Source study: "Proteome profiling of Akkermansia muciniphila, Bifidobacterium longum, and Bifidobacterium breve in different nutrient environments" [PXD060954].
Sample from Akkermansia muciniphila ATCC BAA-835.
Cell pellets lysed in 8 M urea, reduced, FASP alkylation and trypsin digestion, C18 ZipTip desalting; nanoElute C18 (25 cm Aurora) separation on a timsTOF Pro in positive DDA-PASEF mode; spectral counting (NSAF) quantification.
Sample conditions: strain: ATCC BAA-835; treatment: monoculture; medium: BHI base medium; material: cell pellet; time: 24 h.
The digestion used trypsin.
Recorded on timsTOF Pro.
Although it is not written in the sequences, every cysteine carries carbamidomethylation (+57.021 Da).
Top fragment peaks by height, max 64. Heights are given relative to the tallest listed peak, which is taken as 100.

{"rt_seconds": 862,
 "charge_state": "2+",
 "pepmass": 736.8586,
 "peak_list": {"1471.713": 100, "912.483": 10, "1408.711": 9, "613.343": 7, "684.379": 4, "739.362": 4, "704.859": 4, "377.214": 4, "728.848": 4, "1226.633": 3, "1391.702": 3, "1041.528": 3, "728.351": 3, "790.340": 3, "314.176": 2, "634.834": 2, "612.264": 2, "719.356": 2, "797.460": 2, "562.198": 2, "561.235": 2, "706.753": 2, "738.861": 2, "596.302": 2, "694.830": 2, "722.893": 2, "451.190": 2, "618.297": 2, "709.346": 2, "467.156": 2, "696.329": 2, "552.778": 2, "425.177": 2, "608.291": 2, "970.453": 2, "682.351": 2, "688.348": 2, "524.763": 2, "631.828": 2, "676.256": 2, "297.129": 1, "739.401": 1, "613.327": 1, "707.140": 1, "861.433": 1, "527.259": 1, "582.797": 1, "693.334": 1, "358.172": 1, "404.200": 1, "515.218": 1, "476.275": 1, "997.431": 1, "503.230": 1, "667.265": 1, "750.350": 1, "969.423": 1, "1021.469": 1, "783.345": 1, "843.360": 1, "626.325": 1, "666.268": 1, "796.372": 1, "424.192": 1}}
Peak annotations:
y3	377.214
y4	476.275
b5	561.235
b6-CH4SO	612.264
y5	613.343
y11-NH3++	626.325
y11++	634.834
b6	676.256
y6	684.379
parent-CH4SO++	704.859
parent-NH3++	728.351
parent-NH3++ M+1	728.848
y7	797.460
b8-NH3	843.360
y8	912.483
b9	997.431
y9	1041.528
Hits:
* GM(ox)NLEDLAHVTTR (very strong)
Modifications: oxidation on M2; Elemental formula: C60H101N19O22S; Calculated monoisotopic mass: 1471.7089 Da; Precursor mass error: -4.3 ppm; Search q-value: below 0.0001; Species: Akkermansia muciniphila; Observed mass: 1471.703 Da